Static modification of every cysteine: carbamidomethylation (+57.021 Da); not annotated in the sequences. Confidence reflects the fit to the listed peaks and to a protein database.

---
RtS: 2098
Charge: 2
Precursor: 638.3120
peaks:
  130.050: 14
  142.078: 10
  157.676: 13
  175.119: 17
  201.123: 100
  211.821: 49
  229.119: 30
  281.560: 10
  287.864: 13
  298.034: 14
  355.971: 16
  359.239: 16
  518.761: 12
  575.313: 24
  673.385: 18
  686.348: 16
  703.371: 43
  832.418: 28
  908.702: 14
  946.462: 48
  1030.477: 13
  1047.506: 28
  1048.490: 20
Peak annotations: 175.119 -> y1 +R | 359.239 -> y3 +AI | 575.313 -> y5 +TD | 703.371 -> y6 +Q | 832.418 -> y7 +E | 946.462 -> y8 +N | 1047.506 -> y9 +T | 229.119 -> b2 +DL | 686.348 -> y6-NH3 | 1030.477 -> y9-NH3 | 201.123 -> a2
Suggested sequence: DLTNEQTDAIR (99%)
Modifications: none
Explained intensity: 64%
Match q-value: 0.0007
Source protein: Small ribosomal subunit protein uS13 (rpsM, P59754)
Protein positions: 47-57
Taxon: Enterococcus faecalis
Neutral mass: 1274.609 Da
Residues the ladder does not order: D1-L2, T7-D8, A9-I10

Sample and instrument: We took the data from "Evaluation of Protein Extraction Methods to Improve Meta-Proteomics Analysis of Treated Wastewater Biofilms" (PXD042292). The study compares protein extraction methods for metaproteomics of reclaimed water biofilms. Six methods (B-PER, RIPA, PreOmics, SDS, AllPrep, Urea) were tested on a mixed culture of four bacteria, and the best four were then applied to non-chlorinated and chlorinated treated wastewater effluent biofilms. Digest: trypsin. The measurements were made on Q Exactive HF.